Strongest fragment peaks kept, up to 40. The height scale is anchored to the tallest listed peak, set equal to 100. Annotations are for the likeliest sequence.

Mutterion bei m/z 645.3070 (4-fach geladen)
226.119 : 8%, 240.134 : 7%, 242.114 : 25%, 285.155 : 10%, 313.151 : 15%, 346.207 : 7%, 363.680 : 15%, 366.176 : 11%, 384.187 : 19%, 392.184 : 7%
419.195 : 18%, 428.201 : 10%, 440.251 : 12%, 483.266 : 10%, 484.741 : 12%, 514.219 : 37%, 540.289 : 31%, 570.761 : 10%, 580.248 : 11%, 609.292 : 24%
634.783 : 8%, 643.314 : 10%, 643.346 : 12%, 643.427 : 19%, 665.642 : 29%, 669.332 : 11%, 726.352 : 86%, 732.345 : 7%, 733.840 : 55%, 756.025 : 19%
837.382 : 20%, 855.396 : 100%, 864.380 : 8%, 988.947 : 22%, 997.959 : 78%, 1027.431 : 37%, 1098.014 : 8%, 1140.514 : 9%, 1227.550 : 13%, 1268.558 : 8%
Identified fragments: 346.207 is y3, 483.266 is y4, 540.289 is y5, 669.332 is y6, 726.352 is y7, 363.680 is y7++, 855.396 is y8, 428.201 is y8++, 484.741 is y9++, 864.380 is y15++, 997.959 is y18++, 665.642 is y18+++, 1098.014 is y20++, 732.345 is y20+++, 756.025 is y21+++, 609.292 is y23++++, 242.114 is b3, 313.151 is b4, 384.187 is b5, 837.382 is y8-H2O, 419.195 is y8-H2O++, 988.947 is y18-H2O++, 366.176 is b5-H2O, 285.155 is a4, 226.119 is int(GPA), 240.134 is int(PAA), 440.251 is int(PAASL)
Possible peptides: {"SGPAASLPGLRDEDEDIEGEGHQAK": "99%"}
PTMs: none
Monoisotopic mass: 2577.1943 Da
Precursor error: +1.8 ppm
Neutral mass: 2577.199 Da
Stretches of unproven order: S1-G2, S6-L7, P8-L10, R11-D16, Q23-K25

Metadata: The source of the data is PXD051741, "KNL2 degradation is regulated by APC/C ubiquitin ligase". In terms of species, the sample is from Arabidopsis thaliana. GS-tagged KNL2 was affinity-purified on IgG magnetic beads from PSB-D cell extracts, separated by SDS-PAGE, and the gel lanes were sliced and digested in-gel with trypsin. Peptides were run on a C18 nanoLC coupled to a maXis plus UHR-QTOF with DDA and CID. Sample details: extract: IgG bead affinity purification, in-gel tryptic digest. Cleavage enzyme: trypsin. Acquired on maXis.